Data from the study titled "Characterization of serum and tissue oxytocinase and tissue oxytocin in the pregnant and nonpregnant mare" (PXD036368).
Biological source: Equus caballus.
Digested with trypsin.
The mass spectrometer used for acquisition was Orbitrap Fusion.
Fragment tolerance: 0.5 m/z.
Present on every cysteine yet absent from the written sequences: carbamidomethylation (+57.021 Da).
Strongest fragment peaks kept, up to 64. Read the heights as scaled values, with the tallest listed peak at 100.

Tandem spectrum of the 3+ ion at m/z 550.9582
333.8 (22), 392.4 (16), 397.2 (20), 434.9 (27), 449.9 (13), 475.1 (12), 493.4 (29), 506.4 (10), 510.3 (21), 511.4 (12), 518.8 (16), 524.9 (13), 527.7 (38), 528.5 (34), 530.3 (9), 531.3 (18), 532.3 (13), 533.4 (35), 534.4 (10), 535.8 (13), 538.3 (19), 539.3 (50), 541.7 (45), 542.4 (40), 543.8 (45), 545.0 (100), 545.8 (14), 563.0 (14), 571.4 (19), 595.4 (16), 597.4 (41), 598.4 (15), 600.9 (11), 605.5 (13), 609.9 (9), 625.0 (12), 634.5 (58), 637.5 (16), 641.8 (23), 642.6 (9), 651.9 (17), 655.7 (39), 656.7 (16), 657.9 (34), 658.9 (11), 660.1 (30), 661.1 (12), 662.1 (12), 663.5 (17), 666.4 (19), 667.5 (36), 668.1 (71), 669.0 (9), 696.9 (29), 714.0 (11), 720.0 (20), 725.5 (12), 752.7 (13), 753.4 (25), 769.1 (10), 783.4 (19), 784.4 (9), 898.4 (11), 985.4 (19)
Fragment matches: 333.8 b7(2+); 392.4 y6(2+); 397.2 y3; 434.9 b9(2+); 449.9 y7(2+); 493.4 y8(2+); 510.3 y4; 527.7 b10(2+); 545.0 prec-18(3+); 571.4 b11(2+); 595.4 b6; 597.4 y5; 598.4 y5 iso1; 666.4 b7; 753.4 b8; 783.4 y6; 784.4 y6 iso1; 898.4 y7; 985.4 y8
Shortlist:
  KPGVNVASDWSIHLQ, 99%
Modified residues: none
Calculated mass: 1649.8526 Da
Mass error: +0.1 ppm
Cleavages seen: 7 of 14
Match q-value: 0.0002
Source protein: Neutral alpha-glucosidase AB (GANAB, F7C4H8)
Taxon: Equus caballus